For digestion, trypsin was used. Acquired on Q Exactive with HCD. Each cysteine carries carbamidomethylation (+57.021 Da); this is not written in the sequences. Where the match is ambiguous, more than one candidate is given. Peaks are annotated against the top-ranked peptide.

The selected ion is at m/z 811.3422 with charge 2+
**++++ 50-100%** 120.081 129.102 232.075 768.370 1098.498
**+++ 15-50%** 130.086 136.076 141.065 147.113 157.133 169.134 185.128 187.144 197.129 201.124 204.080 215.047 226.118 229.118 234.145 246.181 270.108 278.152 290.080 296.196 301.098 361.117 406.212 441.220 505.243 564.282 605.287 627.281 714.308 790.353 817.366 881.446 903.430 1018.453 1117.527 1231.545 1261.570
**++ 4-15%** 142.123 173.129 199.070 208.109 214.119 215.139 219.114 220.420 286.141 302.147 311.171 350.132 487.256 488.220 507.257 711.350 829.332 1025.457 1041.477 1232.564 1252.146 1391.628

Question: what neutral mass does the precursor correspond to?
The calculation (m/z − 1.00728) × 2 returns 1620.670 Da.

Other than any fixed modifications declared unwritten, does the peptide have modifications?
The answer is no.

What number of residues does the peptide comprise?
The peptide is 14 residues long.

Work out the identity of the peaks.
y1 at 147.113, y2 at 246.181, y3 at 406.212, y4 at 507.257, y5 at 564.282, y6 at 711.350, y7 at 768.370, y8 at 881.446, y9 at 1041.477, y10 at 1098.498, y11 at 1261.570, b2 at 232.075, b3 at 361.117, y1-H2O at 129.102, y1-NH3 at 130.086, a2 at 204.080, EYG internal at 350.132, Imm-F at 120.081, Imm-Y at 136.076

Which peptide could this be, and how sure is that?
ACEYGCLGFGTCVK
Conf.: almost certain